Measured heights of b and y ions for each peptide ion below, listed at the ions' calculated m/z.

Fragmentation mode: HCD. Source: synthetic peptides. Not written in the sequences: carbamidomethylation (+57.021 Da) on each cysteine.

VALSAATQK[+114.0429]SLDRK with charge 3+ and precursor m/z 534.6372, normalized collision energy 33
147.113 -- 4 "y1"
171.113 -- 44 "b2"
284.197 -- 4 "b3"
303.214 -- 27 "y2"
418.241 -- 7 "y3"
430.751 -- 2 "y6++"
494.780 -- 4 "y7++"
531.325 -- 8 "y4"
536.293 -- 3 "b10++"
545.304 -- 24 "y8++"
580.823 -- 28 "y9++"
616.341 -- 41 "y10++"
618.357 -- 28 "y5"
659.857 -- 100 "y11++"
716.399 -- 74 "y12++"
751.918 -- 46 "y13++"
860.495 -- 24 "y6"
988.553 -- 18 "y7"
1071.579 -- 2 "b10"
1089.601 -- 22 "y8"
1160.638 -- 11 "y9"
1231.675 -- 5 "y10"
1318.707 -- 5 "y11"

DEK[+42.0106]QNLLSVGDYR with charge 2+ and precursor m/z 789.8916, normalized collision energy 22
175.119 -- 5 "y1"
338.182 -- 28 "y2"
415.182 -- 12 "b3"
453.209 -- 5 "y3"
510.231 -- 74 "y4"
543.241 -- 12 "b4"
609.299 -- 27 "y5"
657.284 -- 10 "b5"
696.331 -- 100 "y6"
770.368 -- 29 "b6"
809.415 -- 57 "y7"
883.452 -- 34 "b7"
922.499 -- 16 "y8"
970.484 -- 8 "b8"
1036.542 -- 22 "y9"
1069.552 -- 15 "b9"
1126.574 -- 2 "b10"
1164.601 -- 13 "y10"
1241.601 -- 8 "b11"
1404.664 -- 2 "b12"

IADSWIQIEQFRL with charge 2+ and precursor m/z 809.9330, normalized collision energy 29
132.102 -- 3 "y1"
185.128 -- 18 "b2"
288.203 -- 9 "y2"
300.155 -- 15 "b3"
387.187 -- 17 "b4"
435.271 -- 10 "y3"
563.330 -- 22 "y4"
573.267 -- 24 "b5"
686.351 -- 10 "b6"
692.373 -- 42 "y5"
753.391 -- 3 "y12++"
805.457 -- 41 "y6"
814.409 -- 6 "b7"
927.493 -- 4 "b8"
933.515 -- 100 "y7"
1046.599 -- 71 "y8"
1232.679 -- 21 "y9"
1319.711 -- 13 "y10"
1434.738 -- 20 "y11"
1505.775 -- 8 "y12"

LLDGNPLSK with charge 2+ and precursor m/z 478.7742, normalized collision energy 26
147.113 -- 2 "y1"
227.175 -- 25 "b2"
234.145 -- 3 "y2"
342.202 -- 4 "b3"
422.232 -- 4 "y8++"
444.282 -- 9 "y4"
558.325 -- 1 "y5"
615.346 -- 14 "y6"
730.373 -- 100 "y7"
843.457 -- 20 "y8"

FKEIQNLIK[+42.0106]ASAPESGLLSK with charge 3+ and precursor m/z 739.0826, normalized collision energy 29
147.113 -- 2 "y1"
234.145 -- 4 "y2"
276.171 -- 4 "b2"
347.229 -- 5 "y3"
380.703 -- 2 "b6++"
405.213 -- 2 "b3"
415.735 -- 36 "y8++"
437.245 -- 3 "b7++"
451.253 -- 3 "y9++"
517.334 -- 5 "y5"
518.297 -- 2 "b4"
578.840 -- 16 "b9++"
604.366 -- 14 "y6"
614.358 -- 6 "b10++"
615.340 -- 3 "y12++"
646.356 -- 4 "b5"
733.409 -- 7 "y7"
760.399 -- 5 "b6"
830.462 -- 100 "y8"
873.483 -- 15 "b7"
901.499 -- 17 "y9"
970.539 -- 4 "y18++"
986.567 -- 23 "b8"
988.531 -- 30 "y10"
1059.568 -- 21 "y11"
1156.672 -- 4 "b9"
1227.710 -- 1 "b10"
1229.674 -- 12 "y12"
1385.779 -- 2 "b12"

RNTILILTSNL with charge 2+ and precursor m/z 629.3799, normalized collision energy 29
132.102 -- 3 "y1"
246.145 -- 24 "y2"
299.687 -- 3 "b5++"
333.177 -- 13 "y3"
356.229 -- 16 "b6++"
372.199 -- 2 "b3"
412.771 -- 25 "b7++"
434.225 -- 13 "y4"
463.295 -- 24 "b8++"
485.283 -- 10 "b4"
547.309 -- 9 "y5"
598.367 -- 35 "b5"
660.393 -- 2 "y6"
711.451 -- 100 "b6"
824.535 -- 74 "b7"
925.583 -- 27 "b8"
1012.615 -- 22 "b9"
1126.658 -- 8 "b10"

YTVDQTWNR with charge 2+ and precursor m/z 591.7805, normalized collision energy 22
175.119 -- 7 "y1"
265.118 -- 76 "b2"
289.162 -- 14 "y2"
352.677 -- 2 "y5++"
364.187 -- 4 "b3"
459.725 -- 24 "y7++"
475.241 -- 22 "y3"
479.214 -- 16 "b4"
510.249 -- 12 "y8++"
576.289 -- 36 "y4"
607.272 -- 9 "b5"
704.347 -- 30 "y5"
708.320 -- 4 "b6"
819.374 -- 83 "y6"
894.399 -- 1 "b7"
918.443 -- 100 "y7"
1008.442 -- 2 "b8"
1019.490 -- 20 "y8"

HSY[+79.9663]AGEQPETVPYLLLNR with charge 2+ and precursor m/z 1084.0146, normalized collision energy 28
175.119 -- 10 "y1"
225.098 -- 16 "b2"
289.162 -- 5 "y2"
402.246 -- 11 "y3"
468.128 -- 15 "b3"
515.330 -- 9 "y4"
539.165 -- 19 "b4"
596.186 -- 8 "b5"
628.414 -- 8 "y5"
725.229 -- 27 "b6"
853.288 -- 65 "b7"
888.530 -- 100 "y7"
987.599 -- 11 "y8"
1088.646 -- 12 "y9"
1180.431 -- 5 "b10"
1279.499 -- 21 "b11"
1314.742 -- 86 "y11"
1571.843 -- 4 "y13"
1628.864 -- 16 "y14"
1652.699 -- 4 "b14"
1699.901 -- 9 "y15"
1878.867 -- 4 "b16"